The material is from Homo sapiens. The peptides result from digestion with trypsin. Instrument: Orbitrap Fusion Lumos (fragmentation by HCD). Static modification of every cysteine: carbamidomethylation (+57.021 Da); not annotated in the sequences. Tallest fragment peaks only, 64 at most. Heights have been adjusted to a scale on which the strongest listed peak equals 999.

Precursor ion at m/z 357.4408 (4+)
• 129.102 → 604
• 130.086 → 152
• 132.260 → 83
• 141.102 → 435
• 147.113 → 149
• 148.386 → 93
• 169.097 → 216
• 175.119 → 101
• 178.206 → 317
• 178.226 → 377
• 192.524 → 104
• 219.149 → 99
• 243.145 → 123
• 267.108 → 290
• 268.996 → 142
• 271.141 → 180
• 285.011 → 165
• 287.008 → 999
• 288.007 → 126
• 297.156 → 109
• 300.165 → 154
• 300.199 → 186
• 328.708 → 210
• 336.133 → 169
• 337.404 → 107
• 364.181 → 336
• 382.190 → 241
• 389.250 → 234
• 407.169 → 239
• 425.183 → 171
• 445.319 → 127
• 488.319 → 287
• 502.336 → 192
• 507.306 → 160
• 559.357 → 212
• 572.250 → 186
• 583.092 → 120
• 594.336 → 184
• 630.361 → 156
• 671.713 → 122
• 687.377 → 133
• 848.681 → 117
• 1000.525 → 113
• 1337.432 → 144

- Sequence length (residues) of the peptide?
  The peptide has 12 residues.

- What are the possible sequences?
  EHSAFQAPAVK(gg)K 99%

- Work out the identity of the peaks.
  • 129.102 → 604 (y1-H2O)
• 130.086 → 152 (y1-NH3)
• 132.260 → 83 (unassigned)
• 141.102 → 435 (unassigned)
• 147.113 → 149 (y1)
• 148.386 → 93 (unassigned)
• 169.097 → 216 (unassigned)
• 175.119 → 101 (unassigned)
• 178.206 → 317 (unassigned)
• 178.226 → 377 (unassigned)
• 192.524 → 104 (unassigned)
• 219.149 → 99 (unassigned)
• 243.145 → 123 (unassigned)
• 267.108 → 290 (b2)
• 268.996 → 142 (unassigned)
• 271.141 → 180 (unassigned)
• 285.011 → 165 (unassigned)
• 287.008 → 999 (unassigned)
• 288.007 → 126 (unassigned)
• 297.156 → 109 (int QAP)
• 300.165 → 154 (unassigned)
• 300.199 → 186 (unassigned)
• 328.708 → 210 (y5++)
• 336.133 → 169 (b3-H2O)
• 337.404 → 107 (unassigned)
• 364.181 → 336 (unassigned)
• 382.190 → 241 (unassigned)
• 389.250 → 234 (y2)
• 407.169 → 239 (b4-H2O)
• 425.183 → 171 (b4)
• 445.319 → 127 (unassigned)
• 488.319 → 287 (y3)
• 502.336 → 192 (unassigned)
• 507.306 → 160 (unassigned)
• 559.357 → 212 (y4)
• 572.250 → 186 (b5)
• 583.092 → 120 (unassigned)
• 594.336 → 184 (unassigned)
• 630.361 → 156 (unassigned)
• 671.713 → 122 (unassigned)
• 687.377 → 133 (unassigned)
• 848.681 → 117 (unassigned)
• 1000.525 → 113 (unassigned)
• 1337.432 → 144 (unassigned)